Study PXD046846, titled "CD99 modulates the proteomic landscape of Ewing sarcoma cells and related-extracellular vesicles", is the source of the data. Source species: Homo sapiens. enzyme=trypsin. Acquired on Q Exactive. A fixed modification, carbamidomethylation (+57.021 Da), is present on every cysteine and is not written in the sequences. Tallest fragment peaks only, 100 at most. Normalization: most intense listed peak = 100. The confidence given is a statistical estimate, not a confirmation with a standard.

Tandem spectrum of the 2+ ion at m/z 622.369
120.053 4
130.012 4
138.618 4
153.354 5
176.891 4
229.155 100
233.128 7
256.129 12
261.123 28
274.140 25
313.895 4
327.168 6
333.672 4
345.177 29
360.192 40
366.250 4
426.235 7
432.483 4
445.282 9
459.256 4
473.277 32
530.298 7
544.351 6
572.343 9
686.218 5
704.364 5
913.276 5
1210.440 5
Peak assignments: 229.155 -> y2; 274.140 -> b3; 345.177 -> b4; 704.364 -> b7; 256.129 -> b3-18; 327.168 -> b4-18; 426.235 -> b5-18; 233.128 -> PY-28 internal; 261.123 -> PY internal; 360.192 -> VPY internal; 473.277 -> PYVI internal; 572.343 -> PYVIV internal
Possible sequences:
* SSVAVPYVIVPL | high
PTMs: none
Monoisotopic mass: 1242.7224 Da
Matched intensity: 79%
Bond coverage: 4 of 11
Taxon: Bos taurus
Measured neutral mass: 1242.723 Da
Termini: one end was not made by the enzyme